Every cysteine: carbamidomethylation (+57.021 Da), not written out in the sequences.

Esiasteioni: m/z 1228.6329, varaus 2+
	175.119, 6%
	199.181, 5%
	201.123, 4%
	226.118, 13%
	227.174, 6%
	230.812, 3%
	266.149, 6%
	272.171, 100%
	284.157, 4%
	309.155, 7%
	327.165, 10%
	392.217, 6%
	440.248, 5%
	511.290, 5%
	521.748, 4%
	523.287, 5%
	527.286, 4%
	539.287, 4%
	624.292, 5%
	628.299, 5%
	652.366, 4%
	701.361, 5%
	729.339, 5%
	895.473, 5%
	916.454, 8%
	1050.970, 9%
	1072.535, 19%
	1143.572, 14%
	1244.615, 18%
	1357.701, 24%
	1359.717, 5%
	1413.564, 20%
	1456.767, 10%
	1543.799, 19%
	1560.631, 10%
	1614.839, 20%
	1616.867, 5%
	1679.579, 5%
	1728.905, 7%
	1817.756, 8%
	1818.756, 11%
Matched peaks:
- y1, 175.119
- b2, 201.123
- int. PQ, 226.118
- y2, 272.171
- int. PQT-H2O, 309.155
- int. PQT, 327.165
- int. PQTL, 440.248
- int. PQTLA, 511.290
- b6, 628.299
- y6, 701.361
- b7, 729.339
- y8, 916.454
- y10, 1072.535
- y11, 1143.572
- y12, 1244.615
- y13, 1357.701
- y14, 1456.767
- y15, 1543.799
- y16, 1614.839
Proposed peptides: {"SISDPQTLASVLTAGVQSSLNDPR": 0.99}
Explained intensity: 67%
Protein: Retinol-binding protein 3 (RBP3, P10745)
Protein positions: 63-86
Measured neutral mass: 2455.251 Da
Peptide ends: one end was not made by the enzyme
Stretches of unproven order: S1-I2, S3-Q6, G15-V16, Q17-S18, S19-D22

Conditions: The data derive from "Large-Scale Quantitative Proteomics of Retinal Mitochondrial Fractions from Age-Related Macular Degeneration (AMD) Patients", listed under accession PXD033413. In terms of species, the sample is from Homo sapiens. The sample: material: retinal pigment epithelium, organelle-enriched fraction; clinical group: early AMD (Minnesota Grading System stage 2). Protease used: trypsin. What were the spectra measured on? Orbitrap Fusion Lumos.